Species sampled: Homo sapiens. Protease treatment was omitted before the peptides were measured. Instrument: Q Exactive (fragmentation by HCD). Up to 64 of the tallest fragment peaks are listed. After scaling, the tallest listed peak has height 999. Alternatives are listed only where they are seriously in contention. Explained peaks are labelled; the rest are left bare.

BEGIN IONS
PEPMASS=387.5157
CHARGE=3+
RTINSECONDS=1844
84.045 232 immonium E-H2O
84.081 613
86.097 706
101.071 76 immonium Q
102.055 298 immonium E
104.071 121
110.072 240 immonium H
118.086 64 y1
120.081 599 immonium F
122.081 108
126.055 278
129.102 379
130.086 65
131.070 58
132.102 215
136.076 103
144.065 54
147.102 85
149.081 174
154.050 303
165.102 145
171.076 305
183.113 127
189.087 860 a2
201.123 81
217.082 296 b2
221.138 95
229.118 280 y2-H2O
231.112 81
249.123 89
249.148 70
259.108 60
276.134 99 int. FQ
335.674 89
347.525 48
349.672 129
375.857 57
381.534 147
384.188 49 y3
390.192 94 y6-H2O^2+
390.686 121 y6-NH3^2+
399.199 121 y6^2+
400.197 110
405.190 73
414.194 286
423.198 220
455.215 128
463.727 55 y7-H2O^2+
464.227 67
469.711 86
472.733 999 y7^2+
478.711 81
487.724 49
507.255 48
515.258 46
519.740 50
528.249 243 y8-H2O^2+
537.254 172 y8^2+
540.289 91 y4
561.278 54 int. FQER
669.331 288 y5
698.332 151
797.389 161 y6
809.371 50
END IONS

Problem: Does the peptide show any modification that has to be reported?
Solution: No, nothing to report.

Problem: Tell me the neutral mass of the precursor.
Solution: M = (m/z − 1.00728) × 3 = 1159.525 Da.

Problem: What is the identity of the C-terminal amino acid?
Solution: Valine (V).

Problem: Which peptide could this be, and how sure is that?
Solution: SEFQERHEV 0.99

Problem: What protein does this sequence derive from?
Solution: Mitochondrial disaggregase (CLPB, Q9H078), residues 412 to 420.

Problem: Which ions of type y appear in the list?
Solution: y1, y3, y4, y5, y6, y7 and y8.